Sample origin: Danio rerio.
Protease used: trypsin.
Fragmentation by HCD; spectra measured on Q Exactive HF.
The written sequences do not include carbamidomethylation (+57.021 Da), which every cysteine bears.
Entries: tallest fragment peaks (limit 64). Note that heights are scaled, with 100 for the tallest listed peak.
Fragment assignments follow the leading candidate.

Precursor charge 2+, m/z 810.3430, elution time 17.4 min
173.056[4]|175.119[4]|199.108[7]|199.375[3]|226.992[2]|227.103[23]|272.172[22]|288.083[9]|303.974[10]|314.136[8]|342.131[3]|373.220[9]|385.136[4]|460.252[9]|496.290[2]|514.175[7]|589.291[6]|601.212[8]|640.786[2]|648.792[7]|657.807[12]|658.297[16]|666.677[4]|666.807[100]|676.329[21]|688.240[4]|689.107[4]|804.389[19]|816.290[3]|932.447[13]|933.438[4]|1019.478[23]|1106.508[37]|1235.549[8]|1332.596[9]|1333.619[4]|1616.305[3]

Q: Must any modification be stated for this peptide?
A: No, there is none to report.

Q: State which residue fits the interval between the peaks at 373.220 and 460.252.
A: They sit 87.032 apart, and that matches serine (S) (residue mass 87.032).

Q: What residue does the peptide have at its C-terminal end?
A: Arginine (R)

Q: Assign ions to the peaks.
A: 175.119 y1 +R | 272.172 y2 +P | 373.220 y3 +T | 460.252 y4 +S | 589.291 y5 +E | 676.329 y6 +S | 804.389 y7 +Q | 932.447 y8 +Q | 1019.478 y9 +S | 1106.508 y10 +S | 1235.549 y11 +E | 1332.596 y12 +P | 666.807 y12^2 | 173.056 b2 +DG | 288.083 b3 +D | 385.136 b4 +P | 514.175 b5 +E | 601.212 b6 +S | 688.240 b7 +S | 657.807 y12-H2O^2 | 658.297 y12-NH3^2 | 199.108 TP internal | 227.103 PE internal | 314.136 PES internal | 342.131 DPE internal

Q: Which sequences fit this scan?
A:
  DGDPESSQQSESTPR, 99%

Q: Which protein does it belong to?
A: Caveolae-associated protein 2a isoform X1 (cavin2a, A0AC58GDR8), residues 341 to 355.

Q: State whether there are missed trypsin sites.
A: No, none.